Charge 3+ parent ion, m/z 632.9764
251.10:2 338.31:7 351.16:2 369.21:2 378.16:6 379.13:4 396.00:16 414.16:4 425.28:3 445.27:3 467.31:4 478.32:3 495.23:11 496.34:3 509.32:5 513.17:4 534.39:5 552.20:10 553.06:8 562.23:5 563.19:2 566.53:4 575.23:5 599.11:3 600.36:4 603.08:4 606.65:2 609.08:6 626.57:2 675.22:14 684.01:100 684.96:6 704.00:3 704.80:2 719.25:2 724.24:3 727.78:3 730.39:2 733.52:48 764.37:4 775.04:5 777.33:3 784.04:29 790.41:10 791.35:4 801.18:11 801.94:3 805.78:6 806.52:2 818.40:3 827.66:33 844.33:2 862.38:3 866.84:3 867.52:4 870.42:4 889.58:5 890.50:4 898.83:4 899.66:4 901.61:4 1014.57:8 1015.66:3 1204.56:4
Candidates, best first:
#1 ENSTVDFSKVDLHFMK	99%
Elemental formula: C84H129N21O27S | Bond coverage: 10 of 15 | Order not shown by the fragments: E1-N2, D6-S8, F14-K16
Labelled peaks:
251.10 2 unknown
338.31 7 unknown
351.16 2 unknown
369.21 2 unknown
378.16 6 unknown
379.13 4 unknown
396.00 16 y6++
414.16 4 b4-H2O
425.28 3 y3
445.27 3 unknown
467.31 4 unknown
478.32 3 unknown
495.23 11 unknown
496.34 3 unknown
509.32 5 y8++
513.17 4 b5-H2O
534.39 5 unknown
552.20 10 y14+++
553.06 8 unknown
562.23 5 y4
563.19 2 y4 M+1
566.53 4 unknown
575.23 5 unknown
599.11 3 unknown
600.36 4 unknown
603.08 4 unknown
606.65 2 unknown
609.08 6 unknown
626.57 2 unknown
675.22 14 y5
684.01 100 y11++
684.96 6 unknown
704.00 3 unknown
704.80 2 unknown
719.25 2 unknown
724.24 3 unknown
727.78 3 unknown
730.39 2 unknown
733.52 48 y12++
764.37 4 unknown
775.04 5 unknown
777.33 3 unknown
784.04 29 y13++
790.41 10 y6
791.35 4 y6 M+1
801.18 11 b14-H2O++
801.94 3 unknown
805.78 6 unknown
806.52 2 unknown
818.40 3 unknown
827.66 33 y14++
844.33 2 unknown
862.38 3 unknown
866.84 3 unknown
867.52 4 unknown
870.42 4 unknown
889.58 5 y7
890.50 4 unknown
898.83 4 unknown
899.66 4 unknown
901.61 4 unknown
1014.57 8 unknown
1015.66 3 unknown
1204.56 4 unknown

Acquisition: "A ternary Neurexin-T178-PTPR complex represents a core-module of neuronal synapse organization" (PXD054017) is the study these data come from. Organisms in this study: Mus musculus and Rattus norvegicus. The sample: material: brain membrane fraction; treatment: affinity purification with anti-TAFA2; method: Orbitrap Elite, CID top10. The proteins had been digested by trypsin. MS/MS fragmentation: CID. Expect fragment mass errors of up to 0.5 m/z.